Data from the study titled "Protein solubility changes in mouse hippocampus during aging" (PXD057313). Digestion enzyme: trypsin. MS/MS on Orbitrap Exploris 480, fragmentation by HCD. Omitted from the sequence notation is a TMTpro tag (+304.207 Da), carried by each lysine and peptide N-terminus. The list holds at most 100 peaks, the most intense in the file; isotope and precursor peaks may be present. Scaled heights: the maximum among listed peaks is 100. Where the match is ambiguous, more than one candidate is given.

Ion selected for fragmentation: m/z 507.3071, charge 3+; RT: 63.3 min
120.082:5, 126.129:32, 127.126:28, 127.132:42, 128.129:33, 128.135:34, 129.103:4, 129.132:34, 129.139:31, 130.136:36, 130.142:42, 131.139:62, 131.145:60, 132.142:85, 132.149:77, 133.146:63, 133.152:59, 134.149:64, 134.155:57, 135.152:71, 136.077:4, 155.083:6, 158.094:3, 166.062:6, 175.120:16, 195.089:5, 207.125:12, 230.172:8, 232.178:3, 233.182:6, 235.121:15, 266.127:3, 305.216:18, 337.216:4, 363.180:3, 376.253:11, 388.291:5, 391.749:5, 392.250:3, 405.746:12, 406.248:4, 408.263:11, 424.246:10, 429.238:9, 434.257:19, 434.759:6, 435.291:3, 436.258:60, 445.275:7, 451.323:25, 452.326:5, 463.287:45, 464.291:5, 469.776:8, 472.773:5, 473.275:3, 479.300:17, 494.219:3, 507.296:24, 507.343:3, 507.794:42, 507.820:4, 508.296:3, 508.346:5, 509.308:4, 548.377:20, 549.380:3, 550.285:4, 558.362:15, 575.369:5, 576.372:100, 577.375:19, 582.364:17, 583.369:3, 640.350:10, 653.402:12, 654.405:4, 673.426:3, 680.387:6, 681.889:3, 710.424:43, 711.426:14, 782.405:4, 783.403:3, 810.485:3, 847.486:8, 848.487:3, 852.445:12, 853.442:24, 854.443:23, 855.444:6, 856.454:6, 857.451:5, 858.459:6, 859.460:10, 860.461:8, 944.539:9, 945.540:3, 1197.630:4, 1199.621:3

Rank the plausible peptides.
ASLPHGAMK, almost certain, 99%

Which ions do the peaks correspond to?
126.129: reporter; 127.126: reporter; 127.132: reporter; 128.129: reporter; 128.135: reporter; 129.132: reporter; 129.139: reporter; 130.136: reporter; 130.142: reporter; 131.139: reporter; 131.145: reporter; 132.142: reporter; 132.149: reporter; 133.146: reporter; 133.152: reporter; 134.149: reporter; 134.155: reporter; 135.152: reporter; 195.089: internal HG; 207.125: internal PH-CO; 235.121: internal PH; 266.127: internal HGA; 305.216: cleaved tag; 363.180: internal PHGA; 376.253: b1; 405.746: b5^2+; 406.248: b5^2+ isotope; 424.246: y5^2+; 434.257: b6^2+; 434.759: b6^2+ isotope; 435.291: a2; 445.275: b2-H2O; 451.323: y1; 452.326: y1 isotope; 463.287: b2; 464.291: b2 isotope; 469.776: b7^2+; 472.773: y6^2+; 473.275: y6^2+ isotope; 494.219: internal PHGAM; 548.377: a3; 549.380: a3 isotope; 558.362: b3-H2O; 576.372: b3; 577.375: b3 isotope; 582.364: y2; 583.369: y2 isotope; 653.402: y3; 654.405: y3 isotope; 673.426: b4; 710.424: y4; 711.426: y4 isotope; 810.485: b5; 847.486: y5; 848.487: y5 isotope; 944.539: y6; 945.540: y6 isotope

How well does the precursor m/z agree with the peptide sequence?
The computed m/z is 507.3019; the error is therefore +10.3 ppm.

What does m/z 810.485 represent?
You are looking at b5 at m/z 810.485, which corresponds to the first 5 residues (ASLPH), charge 1+.

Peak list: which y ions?
y1, y2, y3, y4, y5 and y6.